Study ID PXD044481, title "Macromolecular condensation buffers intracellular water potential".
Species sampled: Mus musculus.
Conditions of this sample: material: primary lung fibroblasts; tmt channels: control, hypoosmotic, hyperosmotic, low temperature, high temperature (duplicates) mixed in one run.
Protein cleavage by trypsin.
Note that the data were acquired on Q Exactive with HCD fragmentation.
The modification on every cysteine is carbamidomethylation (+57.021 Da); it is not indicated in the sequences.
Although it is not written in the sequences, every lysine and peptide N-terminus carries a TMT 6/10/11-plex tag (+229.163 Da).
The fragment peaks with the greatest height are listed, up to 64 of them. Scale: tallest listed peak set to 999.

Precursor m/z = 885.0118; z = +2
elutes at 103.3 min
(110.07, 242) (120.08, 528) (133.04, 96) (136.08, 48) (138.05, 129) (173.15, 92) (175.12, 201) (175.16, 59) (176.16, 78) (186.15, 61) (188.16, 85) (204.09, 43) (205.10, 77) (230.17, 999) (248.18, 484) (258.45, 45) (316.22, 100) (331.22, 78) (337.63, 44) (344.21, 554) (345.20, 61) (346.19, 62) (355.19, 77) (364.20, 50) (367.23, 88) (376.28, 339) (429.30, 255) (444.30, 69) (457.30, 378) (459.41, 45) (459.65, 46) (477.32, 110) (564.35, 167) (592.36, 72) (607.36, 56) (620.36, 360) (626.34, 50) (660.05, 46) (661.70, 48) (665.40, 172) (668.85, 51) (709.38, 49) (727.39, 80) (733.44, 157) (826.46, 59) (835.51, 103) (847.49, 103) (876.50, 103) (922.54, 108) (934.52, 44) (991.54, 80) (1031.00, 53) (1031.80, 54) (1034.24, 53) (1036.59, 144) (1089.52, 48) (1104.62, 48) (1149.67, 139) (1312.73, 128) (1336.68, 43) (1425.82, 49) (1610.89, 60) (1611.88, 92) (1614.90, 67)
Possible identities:
  NIYLNSGLTSTK	confident
Mods: only the fixed ones; Elemental formula: C73[13C]8H135N17[15N]2O24; Theoretical neutral mass: 1768.0136 Da; Precursor mass error: -2.6 ppm; Bonds covered: 11 of 11; From protein: Disintegrin and metalloproteinase domain-containing protein 17 (Adam17, Q9Z0F8); Organism: Mus musculus; Stretches of unproven order: none
Peak assignments:
230.17,intact tag
344.21,b1
457.30,b2
620.36,b3
376.28,y1
429.30,a2
665.40,y4
564.35,y3
733.44,b4
1149.67,y9
1312.73,y10
477.32,y2
922.54,y7
847.49,b5
835.51,y6
876.50,precursor-NH3++
316.22,a1
991.54,b7
592.36,a3
1425.82,y11
136.08,immonium Y
1104.62,b8
934.52,b6